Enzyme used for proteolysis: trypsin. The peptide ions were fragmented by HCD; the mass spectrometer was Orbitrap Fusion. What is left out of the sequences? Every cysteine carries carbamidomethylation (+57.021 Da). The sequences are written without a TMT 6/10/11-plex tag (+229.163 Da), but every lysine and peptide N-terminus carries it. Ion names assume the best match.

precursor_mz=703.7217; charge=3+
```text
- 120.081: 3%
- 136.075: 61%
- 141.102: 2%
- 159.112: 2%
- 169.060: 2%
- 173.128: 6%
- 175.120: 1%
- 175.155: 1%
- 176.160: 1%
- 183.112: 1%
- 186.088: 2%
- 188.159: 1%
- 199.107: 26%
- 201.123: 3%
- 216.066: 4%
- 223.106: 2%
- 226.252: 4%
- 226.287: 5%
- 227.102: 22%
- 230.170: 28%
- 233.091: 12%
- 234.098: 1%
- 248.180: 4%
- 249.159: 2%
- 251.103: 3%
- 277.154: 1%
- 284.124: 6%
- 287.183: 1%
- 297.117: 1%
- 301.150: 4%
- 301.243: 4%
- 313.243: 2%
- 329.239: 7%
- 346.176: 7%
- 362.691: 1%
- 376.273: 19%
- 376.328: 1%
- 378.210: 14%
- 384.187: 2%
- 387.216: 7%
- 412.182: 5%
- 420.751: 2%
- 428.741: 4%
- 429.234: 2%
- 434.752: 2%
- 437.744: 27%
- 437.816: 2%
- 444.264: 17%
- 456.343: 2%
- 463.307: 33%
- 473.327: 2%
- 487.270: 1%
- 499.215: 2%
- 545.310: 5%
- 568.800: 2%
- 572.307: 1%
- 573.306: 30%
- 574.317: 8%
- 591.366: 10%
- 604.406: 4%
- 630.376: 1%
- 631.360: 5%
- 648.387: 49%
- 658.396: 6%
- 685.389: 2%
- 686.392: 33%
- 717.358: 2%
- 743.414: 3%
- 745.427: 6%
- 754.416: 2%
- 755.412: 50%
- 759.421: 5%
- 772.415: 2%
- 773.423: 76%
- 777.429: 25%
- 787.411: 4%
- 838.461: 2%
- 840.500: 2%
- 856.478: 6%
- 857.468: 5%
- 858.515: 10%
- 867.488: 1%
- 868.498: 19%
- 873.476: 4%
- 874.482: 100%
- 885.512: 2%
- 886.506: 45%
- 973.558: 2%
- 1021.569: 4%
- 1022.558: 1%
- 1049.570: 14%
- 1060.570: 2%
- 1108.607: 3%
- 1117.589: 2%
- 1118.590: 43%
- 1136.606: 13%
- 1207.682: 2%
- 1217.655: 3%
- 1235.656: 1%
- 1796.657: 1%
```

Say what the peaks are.
376.273 [y1], 463.307 [y2], 591.366 [y3], 648.387 [y4], 777.429 [y5], 874.482 [y6], 437.744 [y6^2], 973.558 [y7], 329.239 [b1], 444.264 [b2], 573.306 [b3], 686.392 [b4], 773.423 [b5], 886.506 [b6], 1049.570 [b7], 1136.606 [b8], 287.183 [y3-H2O^2], 630.376 [y4-H2O], 631.360 [y4-NH3], 759.421 [y5-H2O], 856.478 [y6-H2O], 428.741 [y6-H2O^2], 429.234 [y6-NH3^2], 755.412 [b5-H2O], 868.498 [b6-H2O], 1118.590 [b8-H2O], 1217.655 [b9-H2O], 301.243 [a1], 545.310 [a3], 658.396 [a4], 745.427 [a5], 858.515 [a6], 1021.569 [a7], 1108.607 [a8], 173.128 [internal LS-CO], 183.112 [internal LS-H2O], 186.088 [internal GQ], 199.107 [internal PE-CO], 201.123 [internal LS], 223.106 [internal YS-CO], 227.102 [internal PE], 233.091 [internal YS-H2O], 249.159 [internal LY-CO], 251.103 [internal YS], 277.154 [internal LY], 284.124 [internal PEG], 412.182 [internal PEGQ], 499.215 [internal PEGQS], 136.075 [imm. Y], 230.170 [cleaved tag]

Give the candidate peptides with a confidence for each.
1) VDELSLYSVPEGQSK [secure, 99%]

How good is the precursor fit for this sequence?
Error in ppm: +1.2 (calculated m/z 703.7208).

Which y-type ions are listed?
y1, y2, y3, y4, y5, y6 and y7.